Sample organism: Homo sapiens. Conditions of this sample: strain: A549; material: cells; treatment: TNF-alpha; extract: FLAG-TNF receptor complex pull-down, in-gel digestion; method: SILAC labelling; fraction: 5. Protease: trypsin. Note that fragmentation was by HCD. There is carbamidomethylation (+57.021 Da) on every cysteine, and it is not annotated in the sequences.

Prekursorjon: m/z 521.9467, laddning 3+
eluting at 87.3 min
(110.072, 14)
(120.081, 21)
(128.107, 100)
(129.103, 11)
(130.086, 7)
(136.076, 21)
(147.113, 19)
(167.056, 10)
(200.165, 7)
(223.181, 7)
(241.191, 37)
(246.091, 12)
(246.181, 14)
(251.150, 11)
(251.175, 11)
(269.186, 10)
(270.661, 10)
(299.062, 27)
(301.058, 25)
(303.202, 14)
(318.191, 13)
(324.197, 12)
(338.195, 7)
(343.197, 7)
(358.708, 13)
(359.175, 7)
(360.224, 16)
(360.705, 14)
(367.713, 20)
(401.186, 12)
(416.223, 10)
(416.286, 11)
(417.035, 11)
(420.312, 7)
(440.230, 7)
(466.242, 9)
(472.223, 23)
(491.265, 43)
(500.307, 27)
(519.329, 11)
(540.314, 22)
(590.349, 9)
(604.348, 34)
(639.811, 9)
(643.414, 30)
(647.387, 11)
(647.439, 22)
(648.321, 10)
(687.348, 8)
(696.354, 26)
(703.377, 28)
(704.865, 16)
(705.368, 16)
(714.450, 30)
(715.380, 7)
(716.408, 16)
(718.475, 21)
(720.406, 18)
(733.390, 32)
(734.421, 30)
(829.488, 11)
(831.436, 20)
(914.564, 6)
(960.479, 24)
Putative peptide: (+42.01)-LLRDYQELMNVK - 99%
Modifications: acetylation on the N-terminus
Bond coverage: 10 of 11
Measured neutral mass: 1562.818 Da
Order not fixed by the main ion series: R3-D4
Peak assignments:
a1 128.107
y1-H2O 129.103
y1-NH3 130.086
immonium Y 136.076
y1 147.113
a2 241.191
internal MN 246.091
y2 246.181
b2-H2O 251.175
b2 269.186
b4 2+ 270.661
y3-NH3 343.197
internal LMN 359.175
y3 360.224
b6 2+ 416.223
y4 491.265
b4 540.314
y5 604.348
y10-NH3 2+ 639.811
y10 2+ 648.321
y11-NH3 2+ 696.354
b5 703.377
y11 2+ 704.865
y11 2+ iso1 705.368
y6-H2O 715.380
y6 733.390
b6 831.436
b7 960.479